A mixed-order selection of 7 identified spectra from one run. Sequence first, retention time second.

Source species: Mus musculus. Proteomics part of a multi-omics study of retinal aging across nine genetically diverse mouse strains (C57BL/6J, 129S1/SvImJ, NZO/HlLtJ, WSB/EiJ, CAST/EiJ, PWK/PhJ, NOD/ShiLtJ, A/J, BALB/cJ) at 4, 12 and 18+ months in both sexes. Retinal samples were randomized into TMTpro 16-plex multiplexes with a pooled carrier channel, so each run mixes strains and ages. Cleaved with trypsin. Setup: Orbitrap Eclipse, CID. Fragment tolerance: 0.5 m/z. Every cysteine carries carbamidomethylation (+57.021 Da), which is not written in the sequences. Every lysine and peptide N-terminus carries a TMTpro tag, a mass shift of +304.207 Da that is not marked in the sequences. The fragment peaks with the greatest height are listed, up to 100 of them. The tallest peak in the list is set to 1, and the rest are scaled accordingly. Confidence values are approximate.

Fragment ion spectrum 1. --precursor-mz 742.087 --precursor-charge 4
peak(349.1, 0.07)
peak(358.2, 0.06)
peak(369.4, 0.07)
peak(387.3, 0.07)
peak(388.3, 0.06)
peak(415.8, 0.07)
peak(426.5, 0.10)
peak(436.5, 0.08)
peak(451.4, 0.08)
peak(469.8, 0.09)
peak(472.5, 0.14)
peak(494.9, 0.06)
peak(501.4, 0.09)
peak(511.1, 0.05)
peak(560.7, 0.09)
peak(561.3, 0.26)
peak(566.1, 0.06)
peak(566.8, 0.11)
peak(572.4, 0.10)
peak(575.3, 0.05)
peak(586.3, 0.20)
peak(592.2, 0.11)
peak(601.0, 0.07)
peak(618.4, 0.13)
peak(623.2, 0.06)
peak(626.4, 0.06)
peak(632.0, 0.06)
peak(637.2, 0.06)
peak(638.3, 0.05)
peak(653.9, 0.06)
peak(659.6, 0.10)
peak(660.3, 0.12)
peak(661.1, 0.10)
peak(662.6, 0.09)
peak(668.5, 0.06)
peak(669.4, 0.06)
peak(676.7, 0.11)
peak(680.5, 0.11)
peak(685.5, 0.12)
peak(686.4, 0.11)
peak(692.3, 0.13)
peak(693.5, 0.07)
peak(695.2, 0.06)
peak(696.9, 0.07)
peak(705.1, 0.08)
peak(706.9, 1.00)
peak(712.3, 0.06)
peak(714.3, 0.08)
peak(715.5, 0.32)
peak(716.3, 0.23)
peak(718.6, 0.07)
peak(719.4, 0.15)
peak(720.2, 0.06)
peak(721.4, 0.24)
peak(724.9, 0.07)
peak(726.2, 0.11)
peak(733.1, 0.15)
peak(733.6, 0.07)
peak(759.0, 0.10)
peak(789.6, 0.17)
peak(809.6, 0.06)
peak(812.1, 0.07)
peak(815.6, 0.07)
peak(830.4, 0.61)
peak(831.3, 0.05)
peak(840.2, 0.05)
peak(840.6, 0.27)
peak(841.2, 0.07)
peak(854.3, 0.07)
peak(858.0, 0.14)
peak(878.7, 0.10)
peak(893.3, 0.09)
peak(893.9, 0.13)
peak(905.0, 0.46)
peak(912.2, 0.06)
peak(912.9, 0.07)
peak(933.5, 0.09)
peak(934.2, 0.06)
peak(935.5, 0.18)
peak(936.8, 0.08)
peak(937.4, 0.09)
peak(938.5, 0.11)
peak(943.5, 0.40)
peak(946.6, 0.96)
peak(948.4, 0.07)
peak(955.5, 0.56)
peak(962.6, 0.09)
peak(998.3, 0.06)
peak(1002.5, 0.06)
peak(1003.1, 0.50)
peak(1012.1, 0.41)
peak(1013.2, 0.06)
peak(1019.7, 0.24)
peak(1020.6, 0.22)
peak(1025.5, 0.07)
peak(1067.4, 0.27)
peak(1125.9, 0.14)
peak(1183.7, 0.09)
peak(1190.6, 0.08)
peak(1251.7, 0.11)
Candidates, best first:
- MEDEEELAHQYETIIDECGHGR | 0.99
Marked peaks: 369.4 y3; 426.5 y4; 586.3 y5; 715.5 y6; 830.4 y7; 943.5 y8; 472.5 y8²⁺; 789.6 y13²⁺; 858.0 y14²⁺; 436.5 b1; 680.5 b3; 809.6 b4; 938.5 b5; 1067.4 b6; 1251.7 b8; 759.0 b10²⁺; 840.6 b11²⁺; 905.0 b12²⁺; 955.5 b13²⁺; 1012.1 b14²⁺; 1190.6 b17²⁺; 946.6 b13-H2O²⁺; 1003.1 b14-H2O²⁺; 831.3 y7 M+1
Recorded at 93.0 min

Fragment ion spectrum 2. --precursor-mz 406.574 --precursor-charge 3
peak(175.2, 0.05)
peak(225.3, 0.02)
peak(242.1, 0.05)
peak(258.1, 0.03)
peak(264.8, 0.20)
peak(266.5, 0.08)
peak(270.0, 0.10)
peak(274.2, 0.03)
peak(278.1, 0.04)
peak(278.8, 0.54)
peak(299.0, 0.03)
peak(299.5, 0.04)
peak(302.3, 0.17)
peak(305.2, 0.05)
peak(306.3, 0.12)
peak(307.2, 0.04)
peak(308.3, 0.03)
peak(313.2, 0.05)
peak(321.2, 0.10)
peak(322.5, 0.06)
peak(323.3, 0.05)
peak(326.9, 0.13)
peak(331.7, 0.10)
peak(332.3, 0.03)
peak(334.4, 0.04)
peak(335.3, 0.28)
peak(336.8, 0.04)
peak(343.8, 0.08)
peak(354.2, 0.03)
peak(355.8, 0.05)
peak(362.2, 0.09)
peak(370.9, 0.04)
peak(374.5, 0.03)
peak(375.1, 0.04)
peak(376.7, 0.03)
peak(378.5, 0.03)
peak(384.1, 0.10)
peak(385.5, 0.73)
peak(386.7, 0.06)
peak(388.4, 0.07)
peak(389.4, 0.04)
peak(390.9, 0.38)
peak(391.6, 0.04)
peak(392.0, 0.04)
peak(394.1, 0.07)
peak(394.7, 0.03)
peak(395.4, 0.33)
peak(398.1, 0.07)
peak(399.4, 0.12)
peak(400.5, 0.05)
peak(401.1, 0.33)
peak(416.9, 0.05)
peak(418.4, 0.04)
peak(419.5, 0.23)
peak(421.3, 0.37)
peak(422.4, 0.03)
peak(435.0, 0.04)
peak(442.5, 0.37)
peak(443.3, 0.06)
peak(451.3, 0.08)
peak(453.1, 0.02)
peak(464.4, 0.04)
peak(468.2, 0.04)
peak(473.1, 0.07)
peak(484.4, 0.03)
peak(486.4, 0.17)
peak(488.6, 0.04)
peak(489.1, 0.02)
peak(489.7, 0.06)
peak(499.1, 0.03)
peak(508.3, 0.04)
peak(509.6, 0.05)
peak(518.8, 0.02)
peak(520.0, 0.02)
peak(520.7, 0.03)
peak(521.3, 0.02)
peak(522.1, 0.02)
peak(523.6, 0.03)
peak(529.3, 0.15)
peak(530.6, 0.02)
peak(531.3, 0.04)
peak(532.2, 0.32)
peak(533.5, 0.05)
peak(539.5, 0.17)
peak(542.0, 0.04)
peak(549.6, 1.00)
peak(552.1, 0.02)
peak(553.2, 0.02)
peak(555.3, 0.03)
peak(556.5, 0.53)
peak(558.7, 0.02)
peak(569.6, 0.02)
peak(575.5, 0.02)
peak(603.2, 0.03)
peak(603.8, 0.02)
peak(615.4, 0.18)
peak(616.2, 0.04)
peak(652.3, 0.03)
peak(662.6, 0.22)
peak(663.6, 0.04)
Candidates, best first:
- NHLQFVR | 0.99
Marked peaks: 421.3 y3; 549.6 y4; 662.6 y5; 419.5 b1; 556.5 b2; 278.8 b2²⁺; 335.3 b3²⁺; 399.4 b4²⁺; 539.5 b2-NH3; 422.4 y3 M+1; 663.6 y5 M+1
Recorded at 41.4 min

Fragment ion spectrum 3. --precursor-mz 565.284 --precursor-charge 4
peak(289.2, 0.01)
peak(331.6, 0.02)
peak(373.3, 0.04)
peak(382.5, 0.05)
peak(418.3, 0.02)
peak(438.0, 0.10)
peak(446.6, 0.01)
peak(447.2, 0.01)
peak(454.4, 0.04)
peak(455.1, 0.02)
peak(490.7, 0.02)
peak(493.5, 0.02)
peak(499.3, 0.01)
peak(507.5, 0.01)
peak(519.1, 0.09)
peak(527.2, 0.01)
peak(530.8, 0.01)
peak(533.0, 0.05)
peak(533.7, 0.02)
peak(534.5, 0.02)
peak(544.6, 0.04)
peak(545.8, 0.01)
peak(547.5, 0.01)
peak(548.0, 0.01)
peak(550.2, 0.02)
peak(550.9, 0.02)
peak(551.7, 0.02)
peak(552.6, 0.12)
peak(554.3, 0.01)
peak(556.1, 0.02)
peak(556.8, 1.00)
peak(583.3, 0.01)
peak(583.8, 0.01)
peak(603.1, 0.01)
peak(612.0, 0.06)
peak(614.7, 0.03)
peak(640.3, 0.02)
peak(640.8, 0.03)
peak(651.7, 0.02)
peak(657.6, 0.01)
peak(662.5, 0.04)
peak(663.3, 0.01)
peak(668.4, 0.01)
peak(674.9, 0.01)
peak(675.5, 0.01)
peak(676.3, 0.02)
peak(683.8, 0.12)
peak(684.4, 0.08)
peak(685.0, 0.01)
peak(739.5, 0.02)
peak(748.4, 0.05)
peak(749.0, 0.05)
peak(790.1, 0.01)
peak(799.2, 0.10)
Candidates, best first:
- DGGQTESNEEGKENR | 0.99
Marked peaks: 454.4 y5²⁺; 519.1 y6²⁺; 640.3 y8²⁺; 683.8 y9²⁺; 748.4 y10²⁺; 799.2 y11²⁺; 662.5 b4; 612.0 b9²⁺; 663.3 b4 M+1
Recorded at 26.3 min

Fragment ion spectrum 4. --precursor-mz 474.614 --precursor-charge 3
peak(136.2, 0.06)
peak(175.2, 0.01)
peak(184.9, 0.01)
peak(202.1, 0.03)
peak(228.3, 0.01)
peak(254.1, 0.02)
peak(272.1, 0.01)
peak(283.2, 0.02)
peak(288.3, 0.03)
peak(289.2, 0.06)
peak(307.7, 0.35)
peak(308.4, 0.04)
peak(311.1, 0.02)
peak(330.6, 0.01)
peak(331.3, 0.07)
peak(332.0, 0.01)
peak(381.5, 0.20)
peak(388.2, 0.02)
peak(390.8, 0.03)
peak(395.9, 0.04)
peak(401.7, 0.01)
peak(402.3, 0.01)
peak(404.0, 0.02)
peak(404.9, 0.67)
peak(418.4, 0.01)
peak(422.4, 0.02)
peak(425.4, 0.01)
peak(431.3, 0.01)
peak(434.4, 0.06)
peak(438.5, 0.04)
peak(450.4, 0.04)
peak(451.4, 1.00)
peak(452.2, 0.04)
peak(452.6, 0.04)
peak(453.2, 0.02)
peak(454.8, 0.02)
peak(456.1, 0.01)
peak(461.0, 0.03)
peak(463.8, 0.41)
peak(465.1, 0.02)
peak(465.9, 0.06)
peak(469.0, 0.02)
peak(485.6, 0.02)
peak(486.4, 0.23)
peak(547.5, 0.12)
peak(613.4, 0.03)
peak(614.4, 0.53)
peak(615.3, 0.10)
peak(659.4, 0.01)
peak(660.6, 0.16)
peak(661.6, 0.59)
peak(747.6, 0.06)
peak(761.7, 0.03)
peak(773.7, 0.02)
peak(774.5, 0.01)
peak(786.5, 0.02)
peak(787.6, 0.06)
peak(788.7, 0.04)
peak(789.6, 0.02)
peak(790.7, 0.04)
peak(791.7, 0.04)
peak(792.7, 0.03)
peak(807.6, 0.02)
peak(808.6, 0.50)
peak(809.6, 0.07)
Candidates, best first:
- GELGFYK | 0.85
Marked peaks: 451.4 y1; 614.4 y2; 307.7 y2²⁺; 761.7 y3; 381.5 y3²⁺; 661.6 b4; 331.3 b4²⁺; 808.6 b5; 404.9 b5²⁺; 486.4 b6²⁺; 434.4 y1-NH3; 136.2 Imm-Y; 452.2 y1 M+1; 615.3 y2 M+1; 809.6 b5 M+1
Recorded at 77.1 min

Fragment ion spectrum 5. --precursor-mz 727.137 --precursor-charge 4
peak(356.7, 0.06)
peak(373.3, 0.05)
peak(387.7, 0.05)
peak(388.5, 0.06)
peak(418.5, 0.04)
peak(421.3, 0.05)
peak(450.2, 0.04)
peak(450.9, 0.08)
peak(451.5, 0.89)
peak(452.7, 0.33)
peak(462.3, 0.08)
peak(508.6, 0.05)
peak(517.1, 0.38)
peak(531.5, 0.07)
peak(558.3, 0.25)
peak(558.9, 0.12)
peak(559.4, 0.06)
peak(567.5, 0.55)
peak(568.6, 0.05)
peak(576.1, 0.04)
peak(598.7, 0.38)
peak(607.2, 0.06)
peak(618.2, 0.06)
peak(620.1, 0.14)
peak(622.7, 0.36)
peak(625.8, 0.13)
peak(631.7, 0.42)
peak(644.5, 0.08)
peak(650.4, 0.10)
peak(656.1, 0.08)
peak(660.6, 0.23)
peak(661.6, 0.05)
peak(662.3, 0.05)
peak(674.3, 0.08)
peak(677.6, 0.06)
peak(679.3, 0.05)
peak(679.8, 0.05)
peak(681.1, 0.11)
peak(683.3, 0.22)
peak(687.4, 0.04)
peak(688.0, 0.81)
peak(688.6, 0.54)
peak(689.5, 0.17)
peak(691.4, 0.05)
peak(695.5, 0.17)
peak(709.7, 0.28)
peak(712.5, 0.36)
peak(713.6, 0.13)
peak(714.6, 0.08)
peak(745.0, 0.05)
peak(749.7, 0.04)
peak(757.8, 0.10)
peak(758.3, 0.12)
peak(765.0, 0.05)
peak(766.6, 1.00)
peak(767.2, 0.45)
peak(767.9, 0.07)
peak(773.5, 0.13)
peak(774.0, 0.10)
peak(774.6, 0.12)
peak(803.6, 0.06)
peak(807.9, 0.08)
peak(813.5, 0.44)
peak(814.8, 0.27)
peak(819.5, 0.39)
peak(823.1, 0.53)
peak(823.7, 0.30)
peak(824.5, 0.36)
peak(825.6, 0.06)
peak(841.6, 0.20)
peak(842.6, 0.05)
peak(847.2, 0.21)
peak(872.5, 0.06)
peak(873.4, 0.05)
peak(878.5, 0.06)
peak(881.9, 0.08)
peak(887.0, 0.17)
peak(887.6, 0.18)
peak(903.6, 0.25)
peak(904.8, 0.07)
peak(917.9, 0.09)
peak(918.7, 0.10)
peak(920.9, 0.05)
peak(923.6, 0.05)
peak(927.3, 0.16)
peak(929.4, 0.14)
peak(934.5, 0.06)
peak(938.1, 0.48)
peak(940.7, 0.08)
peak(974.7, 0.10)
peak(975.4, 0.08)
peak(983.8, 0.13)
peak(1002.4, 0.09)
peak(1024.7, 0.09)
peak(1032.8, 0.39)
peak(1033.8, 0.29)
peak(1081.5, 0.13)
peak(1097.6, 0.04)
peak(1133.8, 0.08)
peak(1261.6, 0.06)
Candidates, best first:
- LLENEETQINGFCIVENFK | 0.99
Marked peaks: 451.5 y1; 598.7 y2; 712.5 y3; 841.6 y4; 940.7 y5; 681.1 y8²⁺; 709.7 y9²⁺; 766.6 y10²⁺; 823.1 y11²⁺; 887.0 y12²⁺; 1002.4 y14²⁺; 418.5 b1; 531.5 b2; 660.6 b3; 903.6 b5; 1032.8 b6; 1133.8 b7; 688.0 b9²⁺; 773.5 b11²⁺; 847.2 b12²⁺; 927.3 b13²⁺; 983.8 b14²⁺; 695.5 y3-NH3; 974.7 b14-H2O²⁺; 452.7 y1 M+1; 661.6 b3 M+1; 713.6 y3 M+1; 842.6 y4 M+1; 904.8 b5 M+1; 1033.8 b6 M+1
Recorded at 127.2 min

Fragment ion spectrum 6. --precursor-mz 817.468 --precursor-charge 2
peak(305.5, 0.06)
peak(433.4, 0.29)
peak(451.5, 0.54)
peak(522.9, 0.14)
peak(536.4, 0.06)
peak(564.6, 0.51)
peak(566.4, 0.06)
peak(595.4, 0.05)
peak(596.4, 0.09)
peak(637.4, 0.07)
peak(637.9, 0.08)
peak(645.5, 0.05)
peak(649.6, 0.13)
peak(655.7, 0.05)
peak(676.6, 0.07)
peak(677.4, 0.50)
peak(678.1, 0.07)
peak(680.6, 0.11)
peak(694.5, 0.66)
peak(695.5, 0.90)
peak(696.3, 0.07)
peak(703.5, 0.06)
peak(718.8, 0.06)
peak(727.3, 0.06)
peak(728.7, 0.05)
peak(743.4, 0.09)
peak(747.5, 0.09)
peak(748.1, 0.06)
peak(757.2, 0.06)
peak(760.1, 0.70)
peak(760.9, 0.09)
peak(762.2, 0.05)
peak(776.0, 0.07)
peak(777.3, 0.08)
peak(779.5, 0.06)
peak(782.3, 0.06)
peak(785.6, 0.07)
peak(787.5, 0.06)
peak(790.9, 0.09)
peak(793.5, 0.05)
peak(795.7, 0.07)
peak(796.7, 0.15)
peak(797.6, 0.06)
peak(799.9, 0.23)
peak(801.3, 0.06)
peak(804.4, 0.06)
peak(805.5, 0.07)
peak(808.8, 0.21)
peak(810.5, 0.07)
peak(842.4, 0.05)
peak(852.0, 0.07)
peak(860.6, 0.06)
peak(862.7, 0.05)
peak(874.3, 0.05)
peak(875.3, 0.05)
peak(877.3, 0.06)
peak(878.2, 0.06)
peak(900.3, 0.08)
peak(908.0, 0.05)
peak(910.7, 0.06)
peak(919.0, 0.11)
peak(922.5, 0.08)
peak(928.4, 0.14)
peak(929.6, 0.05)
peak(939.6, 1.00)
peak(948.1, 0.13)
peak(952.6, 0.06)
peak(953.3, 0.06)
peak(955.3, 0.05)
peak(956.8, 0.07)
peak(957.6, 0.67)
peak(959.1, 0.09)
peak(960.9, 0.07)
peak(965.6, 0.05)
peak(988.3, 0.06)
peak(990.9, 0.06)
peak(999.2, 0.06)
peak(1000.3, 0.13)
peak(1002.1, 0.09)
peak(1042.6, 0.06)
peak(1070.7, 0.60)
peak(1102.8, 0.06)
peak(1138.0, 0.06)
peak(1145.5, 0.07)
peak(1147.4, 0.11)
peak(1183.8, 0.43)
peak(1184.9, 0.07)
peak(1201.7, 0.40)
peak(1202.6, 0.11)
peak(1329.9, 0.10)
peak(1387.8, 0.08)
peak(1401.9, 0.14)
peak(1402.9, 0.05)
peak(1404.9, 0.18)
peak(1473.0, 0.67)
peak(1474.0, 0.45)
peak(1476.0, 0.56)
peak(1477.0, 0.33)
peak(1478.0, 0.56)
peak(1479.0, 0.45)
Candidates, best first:
- QMIFDMLK | 0.99
Marked peaks: 451.5 y1; 564.6 y2; 695.5 y3; 810.5 y4; 957.6 y5; 1201.7 y7; 433.4 b1; 677.4 b3; 939.6 b5; 1183.8 b7; 793.5 y4-NH3; 922.5 b5-NH3; 536.4 a2; 649.6 a3; 1070.7 y6 or b6; 808.8 parent-H2O²⁺; 1184.9 b7 M+1; 1202.6 y7 M+1
Recorded at 115.9 min

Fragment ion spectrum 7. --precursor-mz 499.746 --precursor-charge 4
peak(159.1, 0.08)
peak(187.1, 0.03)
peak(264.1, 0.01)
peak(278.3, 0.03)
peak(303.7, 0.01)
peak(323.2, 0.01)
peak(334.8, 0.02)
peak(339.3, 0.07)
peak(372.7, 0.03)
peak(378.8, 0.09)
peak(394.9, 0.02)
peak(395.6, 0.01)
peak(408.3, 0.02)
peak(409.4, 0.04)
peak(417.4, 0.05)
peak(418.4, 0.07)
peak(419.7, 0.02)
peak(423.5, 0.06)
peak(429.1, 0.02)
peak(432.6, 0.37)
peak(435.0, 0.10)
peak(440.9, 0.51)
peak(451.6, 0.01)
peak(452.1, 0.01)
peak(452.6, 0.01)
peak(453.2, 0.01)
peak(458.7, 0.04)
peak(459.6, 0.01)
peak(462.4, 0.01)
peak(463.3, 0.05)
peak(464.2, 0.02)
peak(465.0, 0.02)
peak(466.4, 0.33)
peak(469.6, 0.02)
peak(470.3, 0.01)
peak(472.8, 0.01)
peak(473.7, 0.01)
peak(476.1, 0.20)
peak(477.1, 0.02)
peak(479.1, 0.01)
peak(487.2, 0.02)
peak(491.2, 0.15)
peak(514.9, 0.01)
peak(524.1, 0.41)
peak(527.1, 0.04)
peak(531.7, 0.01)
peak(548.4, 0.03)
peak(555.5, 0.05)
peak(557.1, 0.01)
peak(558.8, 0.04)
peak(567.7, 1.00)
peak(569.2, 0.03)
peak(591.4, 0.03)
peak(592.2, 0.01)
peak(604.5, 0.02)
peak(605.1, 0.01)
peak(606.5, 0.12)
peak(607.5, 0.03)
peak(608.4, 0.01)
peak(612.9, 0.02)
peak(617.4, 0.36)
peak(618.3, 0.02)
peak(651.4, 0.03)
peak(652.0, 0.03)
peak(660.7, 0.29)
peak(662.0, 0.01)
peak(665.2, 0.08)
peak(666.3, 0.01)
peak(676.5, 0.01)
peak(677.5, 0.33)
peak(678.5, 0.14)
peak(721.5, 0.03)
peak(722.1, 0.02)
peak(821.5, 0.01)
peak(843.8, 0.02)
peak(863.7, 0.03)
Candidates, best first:
- WDAWSGSNAYHIER | 0.99
Marked peaks: 417.4 y3; 524.1 y9²⁺; 567.7 y10²⁺; 378.8 y10³⁺; 660.7 y11²⁺; 440.9 y11³⁺; 491.2 b1; 606.5 b2; 677.5 b3; 863.7 b4; 432.6 b4²⁺; 476.1 b5²⁺; 463.3 a1; 159.1 Imm-W; 607.5 b2 M+1; 678.5 b3 M+1
Recorded at 76.4 min